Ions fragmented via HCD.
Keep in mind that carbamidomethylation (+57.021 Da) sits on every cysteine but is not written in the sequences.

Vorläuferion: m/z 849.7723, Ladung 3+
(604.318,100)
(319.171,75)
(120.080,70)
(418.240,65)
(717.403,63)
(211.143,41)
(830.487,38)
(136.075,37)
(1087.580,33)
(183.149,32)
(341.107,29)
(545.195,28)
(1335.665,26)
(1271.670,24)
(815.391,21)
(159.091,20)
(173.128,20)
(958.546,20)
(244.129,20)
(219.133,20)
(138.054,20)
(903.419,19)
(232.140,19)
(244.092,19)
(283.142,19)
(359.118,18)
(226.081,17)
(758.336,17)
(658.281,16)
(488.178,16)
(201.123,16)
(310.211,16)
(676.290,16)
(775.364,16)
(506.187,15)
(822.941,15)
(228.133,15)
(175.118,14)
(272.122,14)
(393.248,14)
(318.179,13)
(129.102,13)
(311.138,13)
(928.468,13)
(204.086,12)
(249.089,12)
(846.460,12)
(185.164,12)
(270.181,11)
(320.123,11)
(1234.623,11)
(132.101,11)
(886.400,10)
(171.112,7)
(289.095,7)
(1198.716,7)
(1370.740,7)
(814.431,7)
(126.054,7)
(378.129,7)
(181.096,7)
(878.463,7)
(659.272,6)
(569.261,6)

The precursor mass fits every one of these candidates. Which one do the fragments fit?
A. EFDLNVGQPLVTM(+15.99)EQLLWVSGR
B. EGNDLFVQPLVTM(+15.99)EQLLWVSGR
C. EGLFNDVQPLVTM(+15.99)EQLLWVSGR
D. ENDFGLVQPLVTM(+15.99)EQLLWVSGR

It's D: ENDFGLVQPLVTM(+15.99)EQLLWVSGR. Number of matched b and y ions: 14 for A, 15 for B, 15 for C and 18 for D.

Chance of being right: 0.99
Peak identities: 120.080 (F immonium), 159.091 (W immonium), 171.112 (internal GL), 173.128 (internal VT-CO), 175.118 (y(1)), 183.149 (internal PL-CO), 201.123 (internal VT), 211.143 (internal PL), 226.081 (b(2)-H2O), 228.133 (internal VQ), 232.140 (y(2)), 244.092 (b(2)), 244.129 (internal VSG), 249.089 (internal TM(+15.99)), 270.181 (internal GLV), 310.211 (internal PLV), 318.179 (internal FGL), 319.171 (y(3)), 320.123 (internal DFG), 341.107 (b(3)-H2O), 359.118 (b(3)), 378.129 (internal TM(+15.99)E), 418.240 (y(4)), 488.178 (b(4)-H2O), 506.187 (b(4)), 545.195 (b(5)-H2O), 604.318 (y(5)), 658.281 (b(6)-H2O), 676.290 (b(6)), 717.403 (y(6)), 758.336 (b(7)-NH3), 775.364 (b(7)), 814.431 (y(14)-NH3^2+), 822.941 (y(14)^2+), 830.487 (y(7)), 878.463 (y(15)-NH3^2+), 903.419 (b(8)), 958.546 (y(8)), 1087.580 (y(9)), 1234.623 (y(10)), 1271.670 (y(11)-CH4SO), 1335.665 (y(11)), 1370.740 (y(12)-CH4SO)